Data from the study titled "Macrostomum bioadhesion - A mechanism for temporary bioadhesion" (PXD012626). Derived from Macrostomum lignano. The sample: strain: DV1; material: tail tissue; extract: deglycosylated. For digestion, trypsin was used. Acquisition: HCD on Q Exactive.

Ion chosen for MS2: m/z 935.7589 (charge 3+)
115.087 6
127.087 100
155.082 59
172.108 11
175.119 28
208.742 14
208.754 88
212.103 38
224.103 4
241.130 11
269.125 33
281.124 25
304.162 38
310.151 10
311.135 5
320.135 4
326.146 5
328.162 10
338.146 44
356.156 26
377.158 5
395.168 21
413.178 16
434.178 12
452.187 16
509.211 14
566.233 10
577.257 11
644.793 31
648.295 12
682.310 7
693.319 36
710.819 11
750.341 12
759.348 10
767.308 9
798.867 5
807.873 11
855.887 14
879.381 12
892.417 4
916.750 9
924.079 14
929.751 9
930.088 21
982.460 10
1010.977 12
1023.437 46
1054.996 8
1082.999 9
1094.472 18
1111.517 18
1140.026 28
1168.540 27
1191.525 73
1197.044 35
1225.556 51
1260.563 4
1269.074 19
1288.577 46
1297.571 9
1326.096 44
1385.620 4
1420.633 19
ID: GPGGSGGGGGGSGPRPGGGGPPPASGGSSAGSEER (prob. 99%)
Modifications: none | Calculated mass: 2804.2458 Da | Precursor error: +3.2 ppm | Share of listed intensity explained: 84% | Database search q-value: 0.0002 | Neutral mass: 2804.255 Da
Ion assignments: 175.119: y1, 304.162: y2, 577.257: y5, 648.295: y6, 879.381: y9, 1023.437: y11, 1094.472: y12, 1191.525: y13, 1288.577: y14, 644.793: y14^2, 1385.620: y15, 693.319: y15^2, 750.341: y17^2, 855.887: y20^2, 982.460: y22^2, 1010.977: y23^2, 1082.999: y25^2, 1111.517: y26^2, 1140.026: y27^2, 1168.540: y28^2, 1197.044: y29^2, 1225.556: y30^2, 1269.074: y31^2, 1326.096: y33^2, 916.750: y34^3, 155.082: b2, 212.103: b3, 269.125: b4, 356.156: b5, 413.178: b6, 682.310: b19^2, 1420.633: b20, 710.819: b20^2, 759.348: b21^2, 807.873: b22^2, 1260.563: y31-NH3^2, 338.146: b5-H2O, 395.168: b6-H2O, 452.187: b7-H2O, 509.211: b8-H2O, 566.233: b9-H2O, 767.308: b12-H2O, 798.867: b22-H2O^2, 127.087: a2, 241.130: a4, 328.162: a5, 929.751: precursor-H2O^3, 930.088: precursor-NH3^3, 326.146: internal PGGGG